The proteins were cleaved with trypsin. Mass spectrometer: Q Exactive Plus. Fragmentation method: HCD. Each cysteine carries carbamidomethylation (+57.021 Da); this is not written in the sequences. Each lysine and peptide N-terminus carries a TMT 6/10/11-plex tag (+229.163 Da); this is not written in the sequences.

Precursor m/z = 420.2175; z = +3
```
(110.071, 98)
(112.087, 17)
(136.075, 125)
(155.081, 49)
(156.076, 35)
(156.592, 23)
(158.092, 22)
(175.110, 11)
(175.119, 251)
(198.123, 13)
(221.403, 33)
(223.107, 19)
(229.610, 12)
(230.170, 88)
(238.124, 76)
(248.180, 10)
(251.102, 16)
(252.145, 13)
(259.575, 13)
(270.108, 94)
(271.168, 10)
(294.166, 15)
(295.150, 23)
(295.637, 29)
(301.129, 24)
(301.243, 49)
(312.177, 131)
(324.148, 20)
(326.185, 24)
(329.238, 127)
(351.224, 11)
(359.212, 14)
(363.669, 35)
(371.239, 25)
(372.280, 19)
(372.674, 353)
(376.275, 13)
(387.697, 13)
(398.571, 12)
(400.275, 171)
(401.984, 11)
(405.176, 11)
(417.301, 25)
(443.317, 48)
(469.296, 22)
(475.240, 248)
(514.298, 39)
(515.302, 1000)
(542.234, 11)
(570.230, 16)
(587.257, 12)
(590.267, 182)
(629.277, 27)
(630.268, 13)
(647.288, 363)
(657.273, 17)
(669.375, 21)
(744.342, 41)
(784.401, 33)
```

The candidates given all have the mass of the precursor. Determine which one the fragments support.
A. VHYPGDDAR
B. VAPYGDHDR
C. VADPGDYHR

The answer is C. In terms of matched b and y ions, the counts are 2 for A, 4 for B and 16 for C.

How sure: confident
Peak identities: y1 = 175.119, y2 = 312.177, y2^2+ = 156.592, y3 = 475.240, y3^2+ = 238.124, y4 = 590.267, y4^2+ = 295.637, y5 = 647.288, y5^2+ = 324.148, y6 = 744.342, y6^2+ = 372.674, b1 = 329.238, b2 = 400.275, b3 = 515.302, b5 = 669.375, b6 = 784.401, y1-NH3 = 158.092, y2-H2O = 294.166, y2-NH3 = 295.150, y3-NH3^2+ = 229.610, y5-H2O = 629.277, y6-H2O^2+ = 363.669, a1 = 301.243, a2 = 372.280, int. PG = 155.081, int. DPG = 270.108, int. YH = 301.129, int. PGDYH = 570.230, imm(H) = 110.071, imm(R-NH3) = 112.087, imm(Y) = 136.075, intact tag = 230.170